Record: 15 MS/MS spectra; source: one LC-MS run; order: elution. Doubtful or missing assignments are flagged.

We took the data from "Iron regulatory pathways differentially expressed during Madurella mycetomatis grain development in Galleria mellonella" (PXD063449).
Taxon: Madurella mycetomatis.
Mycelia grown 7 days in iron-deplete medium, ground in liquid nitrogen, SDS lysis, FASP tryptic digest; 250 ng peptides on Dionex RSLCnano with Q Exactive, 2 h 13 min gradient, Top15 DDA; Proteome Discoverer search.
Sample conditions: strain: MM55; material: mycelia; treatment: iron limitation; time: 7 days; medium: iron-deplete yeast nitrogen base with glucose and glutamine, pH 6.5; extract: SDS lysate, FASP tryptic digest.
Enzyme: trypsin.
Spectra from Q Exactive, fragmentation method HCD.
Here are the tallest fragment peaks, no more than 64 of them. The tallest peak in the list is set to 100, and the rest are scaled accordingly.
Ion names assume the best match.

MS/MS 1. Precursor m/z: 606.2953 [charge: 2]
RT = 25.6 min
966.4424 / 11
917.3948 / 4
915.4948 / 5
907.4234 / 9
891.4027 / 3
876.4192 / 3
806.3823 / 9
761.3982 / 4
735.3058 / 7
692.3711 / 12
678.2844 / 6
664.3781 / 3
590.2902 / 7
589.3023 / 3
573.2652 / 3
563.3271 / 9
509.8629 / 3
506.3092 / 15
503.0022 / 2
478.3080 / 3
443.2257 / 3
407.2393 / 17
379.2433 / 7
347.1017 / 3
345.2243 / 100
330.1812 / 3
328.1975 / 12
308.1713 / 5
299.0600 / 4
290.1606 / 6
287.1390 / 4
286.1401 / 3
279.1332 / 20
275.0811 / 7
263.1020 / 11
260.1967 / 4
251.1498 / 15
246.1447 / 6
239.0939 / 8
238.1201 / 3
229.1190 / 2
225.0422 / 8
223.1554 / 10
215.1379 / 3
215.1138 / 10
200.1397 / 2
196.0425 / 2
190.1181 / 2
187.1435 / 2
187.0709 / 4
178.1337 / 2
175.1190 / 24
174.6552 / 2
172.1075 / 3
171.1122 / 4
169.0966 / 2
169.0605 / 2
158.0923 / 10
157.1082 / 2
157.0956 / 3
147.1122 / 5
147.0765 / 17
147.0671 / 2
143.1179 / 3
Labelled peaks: 147.0765 is y1, 223.1554 is a2, 229.1190 is y2-NH3, 246.1447 is y2, 251.1498 is b2, 286.1401 is VGE internal, 290.1606 is b3-H2O, 308.1713 is b3, 347.1017 is GEC[+57.0215] internal, 379.2433 is a4, 407.2393 is b4, 506.3092 is b5, 563.3271 is b6, 664.3781 is a7, 692.3711 is b7, 966.4424 is b9
Candidate peptides:
1) HLGVVGEC[+57.0215]NVQ (near certain, 99%)
Cleavages seen: 8 of 10
Neutral mass: 1210.576 Da

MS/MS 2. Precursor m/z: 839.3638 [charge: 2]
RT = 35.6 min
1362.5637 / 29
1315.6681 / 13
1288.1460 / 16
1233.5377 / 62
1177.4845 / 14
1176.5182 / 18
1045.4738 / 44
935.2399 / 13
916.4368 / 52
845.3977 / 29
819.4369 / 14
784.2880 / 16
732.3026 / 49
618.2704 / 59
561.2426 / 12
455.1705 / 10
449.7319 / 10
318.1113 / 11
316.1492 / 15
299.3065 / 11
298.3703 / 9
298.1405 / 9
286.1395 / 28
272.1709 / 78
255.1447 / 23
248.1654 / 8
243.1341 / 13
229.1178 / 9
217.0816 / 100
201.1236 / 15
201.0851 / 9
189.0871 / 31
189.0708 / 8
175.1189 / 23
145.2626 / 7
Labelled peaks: 175.1189 is y1, 189.0708 is GM internal, 189.0871 is a2, 201.0851 is EA internal, 201.1236 is EV-CO internal, 217.0816 is b2, 229.1178 is EV internal, 255.1447 is y2-NH3, 272.1709 is y2, 286.1395 is VEG internal, 298.1405 is b3-H2O, 316.1492 is b3, 318.1113 is EGM internal, 561.2426 is y4, 618.2704 is y5, 732.3026 is y6, 845.3977 is y7, 916.4368 is y8, 1045.4738 is y9, 1176.5182 is y10, 1233.5377 is y11, 1362.5637 is y12
Candidate peptides:
1) SEVEGMEALNGC[+57.0215]EPR (near certain, 99%)
Cleavages seen: 12 of 14
Neutral mass: 1676.713 Da

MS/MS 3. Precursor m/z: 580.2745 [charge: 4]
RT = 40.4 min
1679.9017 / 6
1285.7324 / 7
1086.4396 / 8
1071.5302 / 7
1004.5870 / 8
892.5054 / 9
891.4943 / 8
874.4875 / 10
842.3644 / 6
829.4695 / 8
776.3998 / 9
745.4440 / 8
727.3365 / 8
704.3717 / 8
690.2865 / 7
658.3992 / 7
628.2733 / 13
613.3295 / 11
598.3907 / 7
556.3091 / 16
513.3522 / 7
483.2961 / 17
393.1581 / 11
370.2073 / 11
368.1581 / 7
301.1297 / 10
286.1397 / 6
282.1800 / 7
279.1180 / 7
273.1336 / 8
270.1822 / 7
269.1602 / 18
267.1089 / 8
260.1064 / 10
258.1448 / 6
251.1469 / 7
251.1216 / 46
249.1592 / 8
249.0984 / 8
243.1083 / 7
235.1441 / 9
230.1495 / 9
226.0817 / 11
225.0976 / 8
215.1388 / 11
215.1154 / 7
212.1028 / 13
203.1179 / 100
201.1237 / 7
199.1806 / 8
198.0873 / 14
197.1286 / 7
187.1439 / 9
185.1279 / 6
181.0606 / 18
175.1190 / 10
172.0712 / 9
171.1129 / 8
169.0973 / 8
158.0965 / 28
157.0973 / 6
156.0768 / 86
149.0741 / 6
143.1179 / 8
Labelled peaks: 156.0768 is y1, 251.1216 is a2, 269.1602 is y2, 279.1180 is b2, 368.1581 is TEH internal, 370.2073 is y3, 483.2961 is y4, 628.2733 is PTEHY internal, 727.3365 is PTEHYV internal, 1071.5302 is y9
Candidate peptides:
1) FMQNPTEHYVDEDTKLTLH (very likely, 90%)
Cleavages seen: 6 of 18
Neutral mass: 2317.069 Da

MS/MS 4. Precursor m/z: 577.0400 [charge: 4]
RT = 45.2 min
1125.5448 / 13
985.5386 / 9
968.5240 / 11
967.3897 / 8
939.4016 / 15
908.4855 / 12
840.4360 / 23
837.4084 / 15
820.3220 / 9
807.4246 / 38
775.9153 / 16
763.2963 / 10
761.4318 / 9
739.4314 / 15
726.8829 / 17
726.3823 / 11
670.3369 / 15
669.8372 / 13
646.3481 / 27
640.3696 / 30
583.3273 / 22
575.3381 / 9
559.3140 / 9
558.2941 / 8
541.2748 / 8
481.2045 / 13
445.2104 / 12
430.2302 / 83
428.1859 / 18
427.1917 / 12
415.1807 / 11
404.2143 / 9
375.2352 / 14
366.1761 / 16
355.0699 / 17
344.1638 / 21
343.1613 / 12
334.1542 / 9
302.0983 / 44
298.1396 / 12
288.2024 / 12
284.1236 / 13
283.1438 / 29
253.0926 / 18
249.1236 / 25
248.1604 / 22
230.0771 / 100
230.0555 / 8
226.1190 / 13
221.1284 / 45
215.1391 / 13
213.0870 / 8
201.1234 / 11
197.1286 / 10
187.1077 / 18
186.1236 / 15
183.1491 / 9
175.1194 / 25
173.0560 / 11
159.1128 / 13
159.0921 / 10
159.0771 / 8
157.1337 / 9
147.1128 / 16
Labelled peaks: 175.1194 is y1, 283.1438 is a2, 375.2352 is y3, 583.3273 is y5, 669.8372 is y12(2+), 670.3369 is y12(2+)+i, 726.3823 is y13(2+), 726.8829 is y13(2+)+i, 775.9153 is y14(2+), 840.4360 is y15(2+), 1125.5448 is y10
Candidate peptides:
1) FYESVEVIGRPC[+57.0215]LGDAHLSR (very likely, 90%)
Cleavages seen: 8 of 19
Neutral mass: 2304.131 Da

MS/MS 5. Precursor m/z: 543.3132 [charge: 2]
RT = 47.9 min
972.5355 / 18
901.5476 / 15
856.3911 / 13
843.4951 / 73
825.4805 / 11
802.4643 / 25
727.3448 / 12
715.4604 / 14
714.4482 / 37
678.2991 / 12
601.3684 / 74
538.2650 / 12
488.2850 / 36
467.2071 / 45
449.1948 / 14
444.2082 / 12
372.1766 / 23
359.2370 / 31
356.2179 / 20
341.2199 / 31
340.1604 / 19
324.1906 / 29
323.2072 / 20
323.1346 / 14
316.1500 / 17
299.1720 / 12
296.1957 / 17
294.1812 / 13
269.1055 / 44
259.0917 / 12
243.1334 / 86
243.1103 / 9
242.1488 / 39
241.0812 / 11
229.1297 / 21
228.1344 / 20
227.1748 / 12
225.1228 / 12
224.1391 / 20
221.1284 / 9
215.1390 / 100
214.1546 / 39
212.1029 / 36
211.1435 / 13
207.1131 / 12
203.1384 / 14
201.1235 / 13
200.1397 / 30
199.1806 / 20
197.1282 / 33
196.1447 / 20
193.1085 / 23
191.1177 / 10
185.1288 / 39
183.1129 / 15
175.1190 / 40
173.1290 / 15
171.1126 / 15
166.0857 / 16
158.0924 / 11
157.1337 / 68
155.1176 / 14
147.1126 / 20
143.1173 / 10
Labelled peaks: 158.0924 is y1-NH3, 175.1190 is y1, 215.1390 is a2, 225.1228 is b2-H2O, 229.1297 is y2-NH3, 243.1334 is b2, 356.2179 is EII internal, 359.2370 is y3, 372.1766 is b3, 488.2850 is y4, 601.3684 is y5, 714.4482 is y6, 825.4805 is y7-H2O, 843.4951 is y7, 972.5355 is y8
Candidate peptides:
1) LEEIIEIAR (near certain, 99%)
Cleavages seen: 7 of 8
Neutral mass: 1084.612 Da

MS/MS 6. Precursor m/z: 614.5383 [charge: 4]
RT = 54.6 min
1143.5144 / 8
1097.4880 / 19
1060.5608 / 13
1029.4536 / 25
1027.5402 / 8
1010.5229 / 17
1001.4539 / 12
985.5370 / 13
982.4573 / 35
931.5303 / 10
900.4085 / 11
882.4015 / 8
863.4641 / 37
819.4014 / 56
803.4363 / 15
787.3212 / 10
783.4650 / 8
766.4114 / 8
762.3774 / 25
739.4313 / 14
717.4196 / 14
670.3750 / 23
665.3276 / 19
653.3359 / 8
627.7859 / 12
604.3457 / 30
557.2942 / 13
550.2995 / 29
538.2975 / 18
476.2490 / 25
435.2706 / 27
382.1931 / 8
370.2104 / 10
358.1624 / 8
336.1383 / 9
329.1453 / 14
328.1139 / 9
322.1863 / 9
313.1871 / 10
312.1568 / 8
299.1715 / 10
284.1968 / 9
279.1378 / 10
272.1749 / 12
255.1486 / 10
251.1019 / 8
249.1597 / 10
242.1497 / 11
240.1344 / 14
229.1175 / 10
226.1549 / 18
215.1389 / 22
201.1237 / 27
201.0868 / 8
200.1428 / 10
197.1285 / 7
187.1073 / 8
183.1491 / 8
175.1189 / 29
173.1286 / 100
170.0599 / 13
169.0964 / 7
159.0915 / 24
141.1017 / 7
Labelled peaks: 173.1286 is a2, 175.1189 is y1, 201.1237 is b2, 312.1568 is b3-H2O, 322.1863 is y2, 328.1139 is PDD internal, 358.1624 is DLE internal, 435.2706 is y3, 550.2995 is y4, 665.3276 is y5, 762.3774 is y6, 819.4014 is y7, 982.4573 is y8, 1097.4880 is y9
Candidate peptides:
1) SLEEQ[+0.9840]ERDLEKDYGPDDIFR (toss-up, 45%)
2) SLEEQERDLEKDYGPDDIFR as its M+1 isotope (toss-up, 45%)
The 1 Da shift has two readings: isotope or deamidation.
Neutral mass: 2454.124 Da

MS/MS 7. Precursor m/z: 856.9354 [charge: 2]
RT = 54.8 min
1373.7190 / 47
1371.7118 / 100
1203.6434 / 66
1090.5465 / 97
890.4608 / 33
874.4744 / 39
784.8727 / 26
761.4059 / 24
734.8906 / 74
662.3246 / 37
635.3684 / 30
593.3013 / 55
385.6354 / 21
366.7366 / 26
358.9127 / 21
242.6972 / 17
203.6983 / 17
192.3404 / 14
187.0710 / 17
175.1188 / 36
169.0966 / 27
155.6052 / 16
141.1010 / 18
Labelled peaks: 141.1010 is AP-CO internal, 169.0966 is AP internal, 175.1188 is y1, 187.0710 is DA internal, 662.3246 is y6, 734.8906 is y14(2+), 761.4059 is y15-H2O(2+), 874.4744 is y8, 1090.5465 is y10, 1371.7118 is y13
Candidate peptides:
1) GDAPPALSELVQQSSGR as its M+1 isotope (very likely, 90%)
Cleavages seen: 6 of 16
Neutral mass: 1711.856 Da (M+1 peak)

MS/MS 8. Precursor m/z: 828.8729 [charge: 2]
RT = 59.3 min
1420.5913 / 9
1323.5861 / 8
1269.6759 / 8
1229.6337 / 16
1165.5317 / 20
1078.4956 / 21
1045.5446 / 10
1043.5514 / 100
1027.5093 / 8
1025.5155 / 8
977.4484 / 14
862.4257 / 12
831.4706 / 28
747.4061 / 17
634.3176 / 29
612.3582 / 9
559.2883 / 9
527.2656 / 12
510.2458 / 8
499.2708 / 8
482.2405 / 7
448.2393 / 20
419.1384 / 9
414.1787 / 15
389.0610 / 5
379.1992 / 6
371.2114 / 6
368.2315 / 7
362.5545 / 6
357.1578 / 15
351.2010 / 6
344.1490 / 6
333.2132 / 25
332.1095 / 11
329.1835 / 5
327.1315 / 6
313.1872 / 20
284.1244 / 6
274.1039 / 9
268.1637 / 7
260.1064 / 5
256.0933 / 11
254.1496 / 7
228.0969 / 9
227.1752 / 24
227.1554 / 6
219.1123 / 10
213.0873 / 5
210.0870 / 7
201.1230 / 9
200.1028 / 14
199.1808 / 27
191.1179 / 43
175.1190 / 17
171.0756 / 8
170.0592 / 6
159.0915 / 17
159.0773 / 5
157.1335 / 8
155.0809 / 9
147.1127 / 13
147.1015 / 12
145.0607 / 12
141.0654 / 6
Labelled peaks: 147.1127 is y1, 159.0915 is Imm-W, 191.1179 is a2, 219.1123 is b2, 256.0933 is N[+0.9840]GT-H2O internal, 274.1039 is N[+0.9840]GT internal, 332.1095 is TDD internal, 333.2132 is y3, 419.1384 is STDD internal, 448.2393 is y4, 634.3176 is y5, 747.4061 is y6, 862.4257 is y7, 977.4484 is y8, 1078.4956 is y9, 1165.5317 is y10, 1323.5861 is y12
Candidate peptides:
1) FAN[+0.9840]GTSTDDLWDSVK (very likely, 90%)
Cleavages seen: 11 of 14
Neutral mass: 1655.731 Da

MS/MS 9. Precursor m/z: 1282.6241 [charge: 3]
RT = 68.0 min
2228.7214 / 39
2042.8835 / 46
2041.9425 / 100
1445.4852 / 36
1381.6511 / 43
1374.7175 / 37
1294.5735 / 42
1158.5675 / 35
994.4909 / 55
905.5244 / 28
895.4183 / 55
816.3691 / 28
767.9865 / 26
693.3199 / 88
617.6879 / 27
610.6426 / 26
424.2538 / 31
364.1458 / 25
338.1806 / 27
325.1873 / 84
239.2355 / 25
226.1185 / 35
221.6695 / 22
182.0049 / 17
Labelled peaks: 226.1185 is GPA internal, 325.1873 is PQV internal, 338.1806 is y2, 693.3199 is y5, 895.4183 is y7, 994.4909 is y8, 1381.6511 is y11, 2041.9425 is y18
Candidate peptides:
1) AAASEFSLTGTTEPQVVLGGPANTYSHYVTTPEEYR as its M+2 isotope (toss-up, 60%)
2) anything else (toss-up, 40%)
Neutral mass: 3844.850 Da (M+2 peak)

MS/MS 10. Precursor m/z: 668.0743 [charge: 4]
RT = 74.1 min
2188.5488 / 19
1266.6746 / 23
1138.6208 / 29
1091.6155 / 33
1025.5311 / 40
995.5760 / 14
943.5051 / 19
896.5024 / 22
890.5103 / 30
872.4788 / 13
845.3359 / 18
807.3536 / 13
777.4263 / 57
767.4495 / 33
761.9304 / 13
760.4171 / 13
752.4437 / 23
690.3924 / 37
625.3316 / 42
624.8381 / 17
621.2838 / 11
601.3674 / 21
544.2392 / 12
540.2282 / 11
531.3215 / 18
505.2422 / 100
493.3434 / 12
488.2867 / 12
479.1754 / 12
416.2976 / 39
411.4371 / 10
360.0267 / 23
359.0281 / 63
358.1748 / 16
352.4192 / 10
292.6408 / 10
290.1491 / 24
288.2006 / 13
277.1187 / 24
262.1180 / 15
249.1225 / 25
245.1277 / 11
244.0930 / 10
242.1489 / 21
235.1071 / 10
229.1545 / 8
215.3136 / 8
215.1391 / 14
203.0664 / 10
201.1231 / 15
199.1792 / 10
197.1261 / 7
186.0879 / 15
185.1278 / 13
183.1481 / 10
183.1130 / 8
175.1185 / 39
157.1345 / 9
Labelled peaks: 175.1185 is y1, 249.1225 is a2, 277.1187 is b2, 288.2006 is y2, 416.2976 is y3, 479.1754 is b4, 531.3215 is y4, 624.8381 is y10-H2O(2+), 625.3316 is y10-NH3(2+), 690.3924 is y11(2+), 767.4495 is y6, 896.5024 is y7, 1025.5311 is y8, 1138.6208 is y9, 1266.6746 is y10
Candidate peptides:
1) FESDFGSDFNAALQIEEHVDKLR as its M+2 isotope (near certain, 99%)
Cleavages seen: 12 of 22
Neutral mass: 2668.268 Da (M+2 peak)

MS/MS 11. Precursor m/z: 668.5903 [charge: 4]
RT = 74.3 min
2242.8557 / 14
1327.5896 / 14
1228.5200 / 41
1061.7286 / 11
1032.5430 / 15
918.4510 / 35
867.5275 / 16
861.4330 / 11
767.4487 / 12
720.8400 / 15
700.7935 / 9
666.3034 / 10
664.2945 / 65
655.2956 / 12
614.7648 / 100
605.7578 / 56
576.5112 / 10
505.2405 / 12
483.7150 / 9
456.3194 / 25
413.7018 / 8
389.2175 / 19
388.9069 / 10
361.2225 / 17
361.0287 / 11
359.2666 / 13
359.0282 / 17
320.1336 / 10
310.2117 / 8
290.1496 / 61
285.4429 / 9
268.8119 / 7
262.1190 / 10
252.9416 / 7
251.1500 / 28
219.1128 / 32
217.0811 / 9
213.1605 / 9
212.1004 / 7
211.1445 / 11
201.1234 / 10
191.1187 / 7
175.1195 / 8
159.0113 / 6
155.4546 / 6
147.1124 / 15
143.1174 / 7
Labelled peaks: 147.1124 is y1, 213.1605 is VL internal, 320.1336 is b3-H2O, 359.2666 is y3, 483.7150 is b8(2+), 605.7578 is b10-H2O(2+), 614.7648 is b10(2+), 655.2956 is b11-H2O(2+), 664.2945 is b11(2+), 720.8400 is b12(2+), 861.4330 is y8, 918.4510 is y9, 1228.5200 is b10, 1327.5896 is b11
Candidate peptides:
1) EAHERLDDFDVLVVLGGNSDEVLK as its M+2 isotope (very likely, 90%)
Cleavages seen: 8 of 23
Neutral mass: 2670.332 Da (M+2 peak)

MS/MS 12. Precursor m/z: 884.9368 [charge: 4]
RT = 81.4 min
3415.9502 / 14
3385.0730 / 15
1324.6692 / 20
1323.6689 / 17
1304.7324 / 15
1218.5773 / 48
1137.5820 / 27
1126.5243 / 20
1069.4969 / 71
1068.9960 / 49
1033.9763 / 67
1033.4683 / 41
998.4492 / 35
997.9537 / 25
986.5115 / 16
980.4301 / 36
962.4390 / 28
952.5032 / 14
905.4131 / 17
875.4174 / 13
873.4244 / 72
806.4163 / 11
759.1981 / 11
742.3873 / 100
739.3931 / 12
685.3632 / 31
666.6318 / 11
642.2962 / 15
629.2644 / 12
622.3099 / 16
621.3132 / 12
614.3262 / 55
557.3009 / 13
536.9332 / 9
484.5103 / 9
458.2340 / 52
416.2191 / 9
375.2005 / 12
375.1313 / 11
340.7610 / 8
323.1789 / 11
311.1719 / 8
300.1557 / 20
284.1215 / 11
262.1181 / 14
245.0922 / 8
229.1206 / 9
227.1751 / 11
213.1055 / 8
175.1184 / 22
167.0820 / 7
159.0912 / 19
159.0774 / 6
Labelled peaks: 159.0774 is GT internal, 175.1184 is y1, 227.1751 is LL internal, 262.1181 is b3, 284.1215 is GPE internal, 300.1557 is LAD internal, 311.1719 is GVGP internal, 375.2005 is b4, 458.2340 is y4, 557.3009 is y5, 614.3262 is y6, 685.3632 is y7, 739.3931 is b7, 742.3873 is y8, 806.4163 is y17(2+), 873.4244 is y9, 905.4131 is b17(2+), 962.4390 is b18(2+), 986.5115 is y10, 997.9537 is b19(2+), 998.4492 is b19(2+)+i, 1033.4683 is b20(2+), 1033.9763 is b20(2+)+i, 1068.9960 is b21(2+), 1069.4969 is b11, 1218.5773 is b24(2+)
Candidate peptides:
1) GGFLVQHGTGDDNVHFQNAAALADLLMGAGVGPER as its M+2 isotope (near certain, 99%)
Cleavages seen: 18 of 34
Neutral mass: 3535.718 Da (M+2 peak)

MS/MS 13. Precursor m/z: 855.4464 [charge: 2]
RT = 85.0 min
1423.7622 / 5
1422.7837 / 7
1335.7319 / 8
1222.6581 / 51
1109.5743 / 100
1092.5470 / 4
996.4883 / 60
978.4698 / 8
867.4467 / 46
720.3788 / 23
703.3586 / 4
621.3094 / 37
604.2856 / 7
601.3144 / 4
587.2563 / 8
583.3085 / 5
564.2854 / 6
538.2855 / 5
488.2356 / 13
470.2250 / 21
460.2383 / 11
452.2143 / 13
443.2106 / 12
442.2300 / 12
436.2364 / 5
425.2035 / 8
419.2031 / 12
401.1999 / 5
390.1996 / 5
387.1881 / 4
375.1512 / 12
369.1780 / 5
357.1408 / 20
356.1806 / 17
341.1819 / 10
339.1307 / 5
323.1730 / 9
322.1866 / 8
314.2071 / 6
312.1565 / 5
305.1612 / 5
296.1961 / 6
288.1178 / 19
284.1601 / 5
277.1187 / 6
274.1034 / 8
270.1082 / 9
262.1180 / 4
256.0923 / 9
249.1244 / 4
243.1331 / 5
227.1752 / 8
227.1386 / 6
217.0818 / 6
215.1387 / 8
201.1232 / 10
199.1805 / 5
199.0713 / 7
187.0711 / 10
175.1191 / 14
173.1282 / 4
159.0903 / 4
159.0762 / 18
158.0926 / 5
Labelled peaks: 158.0926 is y1-NH3, 159.0762 is b2, 173.1282 is SL-CO internal, 175.1191 is y1, 187.0711 is GE internal, 199.0713 is ES-H2O internal, 199.1805 is LI-CO internal, 201.1232 is SL internal, 215.1387 is IE-CO internal, 217.0818 is ES internal, 227.1752 is LI internal, 243.1331 is IE internal, 249.1244 is EF-CO internal, 256.0923 is GES-H2O internal, 262.1180 is NF internal, 270.1082 is b3-H2O, 274.1034 is GES internal, 277.1187 is EF internal, 288.1178 is b3, 296.1961 is SLI-H2O internal, 305.1612 is y2-NH3, 314.2071 is SLI internal, 322.1866 is y2, 357.1408 is b4-H2O, 375.1512 is b4, 387.1881 is GESL internal, 390.1996 is IEF internal, 419.2031 is y3-NH3, 460.2383 is a5, 470.2250 is b5-H2O, 488.2356 is b5, 564.2854 is y4, 583.3085 is b6-H2O, 601.3144 is b6, 604.2856 is y5-NH3, 621.3094 is y5, 703.3586 is y6-NH3, 720.3788 is y6, 867.4467 is y7, 978.4698 is y8-H2O, 996.4883 is y8, 1092.5470 is y9-NH3, 1109.5743 is y9, 1222.6581 is y10, 1335.7319 is y11, 1422.7837 is y12
Candidate peptides:
1) TGESLIIEFVGQNFR (near certain, 99%)
Cleavages seen: 12 of 14
Neutral mass: 1708.878 Da

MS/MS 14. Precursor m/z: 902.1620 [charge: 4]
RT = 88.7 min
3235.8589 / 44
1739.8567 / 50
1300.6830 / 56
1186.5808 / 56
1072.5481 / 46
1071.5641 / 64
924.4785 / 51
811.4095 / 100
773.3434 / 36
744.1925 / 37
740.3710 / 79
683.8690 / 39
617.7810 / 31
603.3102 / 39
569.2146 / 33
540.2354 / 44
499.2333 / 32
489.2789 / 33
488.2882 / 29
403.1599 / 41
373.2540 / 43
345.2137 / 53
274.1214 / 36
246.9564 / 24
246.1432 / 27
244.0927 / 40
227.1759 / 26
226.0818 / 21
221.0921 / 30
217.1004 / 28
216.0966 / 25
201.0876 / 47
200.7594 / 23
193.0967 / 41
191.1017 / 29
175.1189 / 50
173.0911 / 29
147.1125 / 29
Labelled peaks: 173.0911 is a2, 175.1189 is y1, 193.0967 is GY-CO internal, 201.0876 is b2, 216.0966 is NE-CO internal, 221.0921 is GY internal, 226.0818 is NE-H2O internal, 227.1759 is II internal, 244.0927 is NE internal, 373.2540 is y3, 488.2882 is y4, 540.2354 is b5-NH3, 603.3102 is y5, 740.3710 is y6, 811.4095 is y7, 924.4785 is y8, 1071.5641 is y9, 1186.5808 is y10
Candidate peptides:
1) EAINEMGYEFEETDAHYYIIDFLAHDDVVR as its M+1 isotope (very likely, 85%)
2) anything else (long shot, 15%)
Cleavages seen: 10 of 29
Neutral mass: 3604.619 Da (M+1 peak)

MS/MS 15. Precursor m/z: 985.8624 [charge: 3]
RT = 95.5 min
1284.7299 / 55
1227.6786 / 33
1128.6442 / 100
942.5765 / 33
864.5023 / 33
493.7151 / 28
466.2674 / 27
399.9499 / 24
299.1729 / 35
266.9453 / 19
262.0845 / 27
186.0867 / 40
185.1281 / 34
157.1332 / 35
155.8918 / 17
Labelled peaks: 157.1332 is a2, 185.1281 is b2, 186.0867 is GQ internal, 299.1729 is LGQ internal, 466.2674 is b5-NH3, 942.5765 is y8, 1128.6442 is y10, 1284.7299 is y12
Candidate peptides:
1) ALGQLLNTPLFEDDAAGVGELIEAVNRK as its M+2 isotope (toss-up, 60%)
2) anything else (toss-up, 40%)
Neutral mass: 2954.565 Da (M+2 peak)